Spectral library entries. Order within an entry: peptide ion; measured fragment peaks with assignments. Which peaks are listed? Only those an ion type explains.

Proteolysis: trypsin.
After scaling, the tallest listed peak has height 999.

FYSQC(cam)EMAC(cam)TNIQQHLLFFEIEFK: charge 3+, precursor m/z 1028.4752
216.098 (110) (internal SQ) | 225.124 (31) (internal EI-H2O) | 243.134 (48) (internal EI) | 262.085 (59) (internal C(cam)T)
272.069 (60) (internal C(cam)E-H2O) | 277.119 (31) (internal FE) | 283.144 (999) (a2) | 290.080 (37) (internal C(cam)E)
294.180 (351) (y2) | 311.139 (325) (b2) | 376.128 (69) (internal SQC(cam)) | 380.159 (65) (b3-H2O)
390.203 (37) (internal FEI) | 398.172 (49) (b3) | 405.214 (71) (y3-H2O) | 421.120 (136) (internal C(cam)EM)
423.222 (96) (y3) | 536.311 (230) (y4) | 665.346 (194) (y5) | 812.417 (155) (y6)
959.482 (102) (y7) | 960.493 (108) (y7 isotope) | 1072.567 (303) (y8) | 1322.731 (211) (y10)
1561.801 (62) (y12-NH3) | 1578.827 (84) (y12) | 2067.040 (346) (y16) | 2138.059 (285) (y17)
Confidence in the match: confident, 99%

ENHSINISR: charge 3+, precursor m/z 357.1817
86.097 (147) (imm(L/I)) | 102.054 (30) (a1) | 245.120 (70) (y2-NH3) | 262.147 (999) (y2)
363.137 (103) (b3-H2O) | 375.232 (621) (y3) | 381.150 (53) (b3) | 450.171 (321) (b4-H2O)
468.183 (152) (b4) | 472.249 (379) (y4-NH3) | 489.276 (581) (y4) | 563.257 (298) (b5-H2O)
581.266 (67) (b5) | 677.301 (323) (b6-H2O) | 695.309 (38) (b6) | 940.492 (45) (y8)
1069.532 (735) (p)
Confidence in the match: confident, 99%